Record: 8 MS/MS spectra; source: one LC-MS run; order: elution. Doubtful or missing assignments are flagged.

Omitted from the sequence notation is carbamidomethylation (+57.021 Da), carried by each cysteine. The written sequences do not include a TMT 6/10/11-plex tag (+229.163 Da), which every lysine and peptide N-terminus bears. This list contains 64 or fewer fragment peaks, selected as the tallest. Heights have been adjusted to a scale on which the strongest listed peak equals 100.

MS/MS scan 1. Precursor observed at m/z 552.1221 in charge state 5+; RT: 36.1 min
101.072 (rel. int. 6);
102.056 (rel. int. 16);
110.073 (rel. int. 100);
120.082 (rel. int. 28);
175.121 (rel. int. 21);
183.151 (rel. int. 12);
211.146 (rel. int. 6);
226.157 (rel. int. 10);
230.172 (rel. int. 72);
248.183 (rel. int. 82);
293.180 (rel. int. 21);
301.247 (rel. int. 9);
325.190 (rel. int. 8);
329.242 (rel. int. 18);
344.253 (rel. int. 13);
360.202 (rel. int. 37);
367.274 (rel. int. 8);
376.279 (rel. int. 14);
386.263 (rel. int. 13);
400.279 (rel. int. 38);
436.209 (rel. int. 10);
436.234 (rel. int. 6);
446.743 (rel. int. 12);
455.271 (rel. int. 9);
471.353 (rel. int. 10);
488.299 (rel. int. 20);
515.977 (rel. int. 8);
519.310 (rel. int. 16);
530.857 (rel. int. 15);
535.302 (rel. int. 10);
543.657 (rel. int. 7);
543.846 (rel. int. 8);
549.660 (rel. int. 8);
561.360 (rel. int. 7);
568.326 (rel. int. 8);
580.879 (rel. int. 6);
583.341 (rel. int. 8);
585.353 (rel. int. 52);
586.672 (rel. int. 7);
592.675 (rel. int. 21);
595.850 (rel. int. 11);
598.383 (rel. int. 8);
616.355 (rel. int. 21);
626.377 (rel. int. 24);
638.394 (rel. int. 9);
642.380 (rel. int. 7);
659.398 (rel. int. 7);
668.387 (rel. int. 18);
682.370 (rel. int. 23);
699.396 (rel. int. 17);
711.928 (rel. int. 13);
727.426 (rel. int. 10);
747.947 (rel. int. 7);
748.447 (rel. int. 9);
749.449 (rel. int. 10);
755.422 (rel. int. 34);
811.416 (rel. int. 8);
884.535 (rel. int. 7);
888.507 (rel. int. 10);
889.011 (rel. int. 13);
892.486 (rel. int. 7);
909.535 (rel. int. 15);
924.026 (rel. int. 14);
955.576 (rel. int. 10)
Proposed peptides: unknown

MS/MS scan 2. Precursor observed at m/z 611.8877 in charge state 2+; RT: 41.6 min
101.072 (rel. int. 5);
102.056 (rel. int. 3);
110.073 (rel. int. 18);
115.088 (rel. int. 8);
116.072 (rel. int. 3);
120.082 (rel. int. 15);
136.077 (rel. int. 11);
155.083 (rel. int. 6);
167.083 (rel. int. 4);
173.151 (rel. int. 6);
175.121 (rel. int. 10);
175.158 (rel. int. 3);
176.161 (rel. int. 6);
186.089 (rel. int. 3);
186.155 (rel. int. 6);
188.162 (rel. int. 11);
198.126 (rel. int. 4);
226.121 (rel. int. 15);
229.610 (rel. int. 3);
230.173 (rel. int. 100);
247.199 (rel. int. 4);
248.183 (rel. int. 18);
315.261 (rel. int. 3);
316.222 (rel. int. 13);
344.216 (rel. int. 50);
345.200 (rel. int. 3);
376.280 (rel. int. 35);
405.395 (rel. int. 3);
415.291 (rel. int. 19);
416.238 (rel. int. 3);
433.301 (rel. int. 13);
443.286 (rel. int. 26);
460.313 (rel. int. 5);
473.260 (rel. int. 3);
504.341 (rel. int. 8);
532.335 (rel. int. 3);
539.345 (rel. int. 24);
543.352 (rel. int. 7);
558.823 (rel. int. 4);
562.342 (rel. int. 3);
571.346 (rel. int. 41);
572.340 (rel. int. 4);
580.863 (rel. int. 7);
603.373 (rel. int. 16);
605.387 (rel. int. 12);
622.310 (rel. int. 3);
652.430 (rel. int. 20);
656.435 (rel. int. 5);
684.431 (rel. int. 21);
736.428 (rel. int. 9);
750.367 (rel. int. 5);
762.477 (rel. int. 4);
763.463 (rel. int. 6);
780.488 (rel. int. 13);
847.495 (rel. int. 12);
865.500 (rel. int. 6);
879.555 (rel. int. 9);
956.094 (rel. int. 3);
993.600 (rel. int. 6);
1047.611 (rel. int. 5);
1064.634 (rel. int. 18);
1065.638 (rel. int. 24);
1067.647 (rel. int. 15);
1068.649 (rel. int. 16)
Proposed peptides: no reliable match

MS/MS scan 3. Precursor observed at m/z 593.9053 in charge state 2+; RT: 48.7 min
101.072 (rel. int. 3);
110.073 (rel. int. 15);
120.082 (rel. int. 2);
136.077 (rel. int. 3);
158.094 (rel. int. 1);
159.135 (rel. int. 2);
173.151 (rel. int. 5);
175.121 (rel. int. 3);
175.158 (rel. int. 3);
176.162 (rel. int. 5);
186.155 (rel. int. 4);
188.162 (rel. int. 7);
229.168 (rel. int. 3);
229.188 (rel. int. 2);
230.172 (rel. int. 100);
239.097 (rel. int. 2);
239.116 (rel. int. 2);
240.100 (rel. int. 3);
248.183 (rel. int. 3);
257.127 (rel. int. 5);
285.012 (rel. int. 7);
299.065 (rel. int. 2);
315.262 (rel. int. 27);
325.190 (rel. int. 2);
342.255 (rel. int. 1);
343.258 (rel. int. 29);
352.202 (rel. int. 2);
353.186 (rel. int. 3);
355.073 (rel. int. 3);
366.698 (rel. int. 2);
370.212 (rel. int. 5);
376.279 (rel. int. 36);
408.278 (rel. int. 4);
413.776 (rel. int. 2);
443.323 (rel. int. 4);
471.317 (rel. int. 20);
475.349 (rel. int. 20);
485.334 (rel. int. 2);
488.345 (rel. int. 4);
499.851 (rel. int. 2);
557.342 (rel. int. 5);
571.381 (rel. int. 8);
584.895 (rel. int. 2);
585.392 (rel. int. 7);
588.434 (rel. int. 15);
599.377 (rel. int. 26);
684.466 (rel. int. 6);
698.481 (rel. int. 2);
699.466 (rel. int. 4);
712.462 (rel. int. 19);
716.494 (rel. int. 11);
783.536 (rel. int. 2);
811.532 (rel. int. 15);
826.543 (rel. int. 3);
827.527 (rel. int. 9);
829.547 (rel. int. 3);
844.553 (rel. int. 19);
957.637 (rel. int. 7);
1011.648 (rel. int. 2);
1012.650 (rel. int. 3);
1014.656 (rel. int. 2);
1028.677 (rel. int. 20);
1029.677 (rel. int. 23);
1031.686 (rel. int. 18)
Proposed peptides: no peptide assigned

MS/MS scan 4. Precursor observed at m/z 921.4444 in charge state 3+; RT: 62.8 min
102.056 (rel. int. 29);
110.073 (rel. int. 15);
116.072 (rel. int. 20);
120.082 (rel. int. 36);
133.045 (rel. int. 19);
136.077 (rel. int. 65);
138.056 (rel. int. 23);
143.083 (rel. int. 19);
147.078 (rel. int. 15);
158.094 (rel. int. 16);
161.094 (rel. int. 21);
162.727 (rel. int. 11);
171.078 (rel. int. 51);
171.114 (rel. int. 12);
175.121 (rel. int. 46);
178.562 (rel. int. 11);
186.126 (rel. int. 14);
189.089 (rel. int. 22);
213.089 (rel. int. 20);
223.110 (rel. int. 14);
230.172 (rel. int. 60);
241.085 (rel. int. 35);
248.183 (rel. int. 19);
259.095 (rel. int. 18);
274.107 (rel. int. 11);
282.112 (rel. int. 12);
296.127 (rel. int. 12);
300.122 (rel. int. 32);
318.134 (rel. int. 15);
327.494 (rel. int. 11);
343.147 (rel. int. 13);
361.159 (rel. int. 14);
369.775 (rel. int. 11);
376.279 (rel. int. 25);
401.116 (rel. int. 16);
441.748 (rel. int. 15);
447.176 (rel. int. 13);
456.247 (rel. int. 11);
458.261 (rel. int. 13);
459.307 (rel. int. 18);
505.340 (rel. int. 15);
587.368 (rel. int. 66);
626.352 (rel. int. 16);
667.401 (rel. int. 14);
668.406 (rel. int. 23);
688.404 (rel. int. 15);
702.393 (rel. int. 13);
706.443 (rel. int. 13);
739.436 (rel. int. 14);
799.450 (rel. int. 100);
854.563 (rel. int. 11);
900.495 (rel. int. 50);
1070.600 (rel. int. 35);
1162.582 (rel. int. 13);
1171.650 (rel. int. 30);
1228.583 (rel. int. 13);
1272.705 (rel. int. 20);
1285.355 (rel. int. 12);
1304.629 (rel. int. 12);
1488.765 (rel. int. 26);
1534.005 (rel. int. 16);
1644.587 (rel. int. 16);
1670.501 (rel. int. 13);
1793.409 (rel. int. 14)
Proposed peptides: not identified

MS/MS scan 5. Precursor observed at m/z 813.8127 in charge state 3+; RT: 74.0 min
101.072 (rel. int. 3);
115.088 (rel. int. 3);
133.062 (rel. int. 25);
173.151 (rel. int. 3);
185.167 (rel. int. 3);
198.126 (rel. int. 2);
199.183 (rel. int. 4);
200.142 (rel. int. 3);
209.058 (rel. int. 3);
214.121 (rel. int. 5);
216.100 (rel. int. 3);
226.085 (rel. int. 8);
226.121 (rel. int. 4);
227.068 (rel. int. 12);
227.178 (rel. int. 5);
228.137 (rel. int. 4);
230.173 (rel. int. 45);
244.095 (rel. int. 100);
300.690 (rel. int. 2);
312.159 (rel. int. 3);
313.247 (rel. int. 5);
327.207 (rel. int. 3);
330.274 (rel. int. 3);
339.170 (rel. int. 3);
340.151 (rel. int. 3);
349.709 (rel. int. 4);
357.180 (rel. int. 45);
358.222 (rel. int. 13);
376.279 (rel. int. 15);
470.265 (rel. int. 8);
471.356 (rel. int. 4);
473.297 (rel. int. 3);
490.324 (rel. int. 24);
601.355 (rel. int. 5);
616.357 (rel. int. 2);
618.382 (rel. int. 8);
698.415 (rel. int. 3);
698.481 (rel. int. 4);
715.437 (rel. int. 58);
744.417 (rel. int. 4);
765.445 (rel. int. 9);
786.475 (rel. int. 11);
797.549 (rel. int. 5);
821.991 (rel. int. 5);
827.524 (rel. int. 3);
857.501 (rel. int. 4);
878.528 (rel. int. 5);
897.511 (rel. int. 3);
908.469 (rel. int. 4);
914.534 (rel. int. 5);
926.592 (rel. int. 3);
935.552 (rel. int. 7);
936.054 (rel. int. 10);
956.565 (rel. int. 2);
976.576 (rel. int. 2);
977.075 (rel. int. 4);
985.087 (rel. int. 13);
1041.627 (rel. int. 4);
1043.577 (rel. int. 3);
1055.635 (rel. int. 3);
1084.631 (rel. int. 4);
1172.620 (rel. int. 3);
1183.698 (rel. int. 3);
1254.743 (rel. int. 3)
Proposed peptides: not identified

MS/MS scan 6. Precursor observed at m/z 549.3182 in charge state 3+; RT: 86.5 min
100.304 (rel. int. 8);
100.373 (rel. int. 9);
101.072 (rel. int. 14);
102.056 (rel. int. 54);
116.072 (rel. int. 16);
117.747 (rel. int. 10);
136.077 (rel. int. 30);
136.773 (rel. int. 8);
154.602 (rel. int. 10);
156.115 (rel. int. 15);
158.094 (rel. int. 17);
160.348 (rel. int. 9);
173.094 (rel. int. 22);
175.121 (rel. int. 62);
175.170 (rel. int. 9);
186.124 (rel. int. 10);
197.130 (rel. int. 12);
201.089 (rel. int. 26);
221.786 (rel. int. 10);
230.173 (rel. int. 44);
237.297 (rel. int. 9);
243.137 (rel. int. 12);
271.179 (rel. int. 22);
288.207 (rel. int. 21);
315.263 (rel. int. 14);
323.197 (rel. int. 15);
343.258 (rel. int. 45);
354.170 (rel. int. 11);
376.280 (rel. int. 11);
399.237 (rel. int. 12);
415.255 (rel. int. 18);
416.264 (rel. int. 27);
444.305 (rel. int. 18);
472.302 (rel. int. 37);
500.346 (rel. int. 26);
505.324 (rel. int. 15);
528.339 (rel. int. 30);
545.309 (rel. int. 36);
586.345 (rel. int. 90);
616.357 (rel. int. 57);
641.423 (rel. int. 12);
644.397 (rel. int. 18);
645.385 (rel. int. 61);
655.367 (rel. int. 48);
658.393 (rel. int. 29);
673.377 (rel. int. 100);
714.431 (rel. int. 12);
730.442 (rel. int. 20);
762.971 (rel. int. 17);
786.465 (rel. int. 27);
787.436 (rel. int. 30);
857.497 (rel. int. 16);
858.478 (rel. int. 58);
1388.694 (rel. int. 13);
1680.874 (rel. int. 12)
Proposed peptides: no peptide assigned

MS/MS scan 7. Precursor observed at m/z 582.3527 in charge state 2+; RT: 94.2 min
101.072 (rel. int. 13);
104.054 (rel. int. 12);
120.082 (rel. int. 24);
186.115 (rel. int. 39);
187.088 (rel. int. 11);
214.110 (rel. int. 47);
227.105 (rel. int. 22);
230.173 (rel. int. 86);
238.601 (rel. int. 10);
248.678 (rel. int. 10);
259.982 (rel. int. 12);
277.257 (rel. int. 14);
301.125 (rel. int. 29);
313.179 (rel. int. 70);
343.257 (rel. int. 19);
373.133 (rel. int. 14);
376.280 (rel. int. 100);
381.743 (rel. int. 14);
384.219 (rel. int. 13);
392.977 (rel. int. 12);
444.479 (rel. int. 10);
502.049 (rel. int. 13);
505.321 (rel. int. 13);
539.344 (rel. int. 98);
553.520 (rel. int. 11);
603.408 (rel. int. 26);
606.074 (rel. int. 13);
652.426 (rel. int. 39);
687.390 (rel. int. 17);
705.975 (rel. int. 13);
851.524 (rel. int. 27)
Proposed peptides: unidentified

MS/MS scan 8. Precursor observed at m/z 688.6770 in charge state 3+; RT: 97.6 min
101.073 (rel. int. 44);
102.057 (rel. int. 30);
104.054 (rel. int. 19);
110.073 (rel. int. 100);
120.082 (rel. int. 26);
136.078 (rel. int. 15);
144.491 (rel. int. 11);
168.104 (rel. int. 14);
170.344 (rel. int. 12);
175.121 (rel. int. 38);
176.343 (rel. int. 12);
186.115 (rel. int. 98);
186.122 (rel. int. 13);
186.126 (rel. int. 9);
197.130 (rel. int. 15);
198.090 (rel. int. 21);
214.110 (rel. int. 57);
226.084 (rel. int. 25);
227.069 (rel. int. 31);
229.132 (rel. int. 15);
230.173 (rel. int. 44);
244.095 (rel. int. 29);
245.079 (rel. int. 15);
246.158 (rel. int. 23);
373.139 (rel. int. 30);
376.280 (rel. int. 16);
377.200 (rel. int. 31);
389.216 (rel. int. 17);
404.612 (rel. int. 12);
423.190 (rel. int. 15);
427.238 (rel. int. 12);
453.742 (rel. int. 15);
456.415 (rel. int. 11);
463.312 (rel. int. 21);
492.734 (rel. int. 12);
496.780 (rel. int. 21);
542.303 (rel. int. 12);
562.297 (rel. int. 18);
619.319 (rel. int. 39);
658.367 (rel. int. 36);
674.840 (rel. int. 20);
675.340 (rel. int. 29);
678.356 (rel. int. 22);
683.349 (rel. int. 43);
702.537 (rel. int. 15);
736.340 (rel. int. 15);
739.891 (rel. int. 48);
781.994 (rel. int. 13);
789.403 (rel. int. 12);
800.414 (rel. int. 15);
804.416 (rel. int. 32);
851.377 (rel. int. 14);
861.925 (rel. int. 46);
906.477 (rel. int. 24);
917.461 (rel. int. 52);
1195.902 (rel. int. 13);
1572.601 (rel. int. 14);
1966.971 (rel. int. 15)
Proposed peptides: no peptide assigned

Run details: Skin proteins extracted, FASP trypsin digestion, TMT 10-plex labelling, basic pH reversed-phase stage-tip fractionation into 12 fractions, LC-MS/MS on Q Exactive. Conditions of this sample: organism: Mus musculus; material: skin; treatment: vehicle (propylene glycol, ethanol, water); time: 1 week; fraction: 4. Proteins were digested with trypsin. Run on Q Exactive, fragmented with HCD.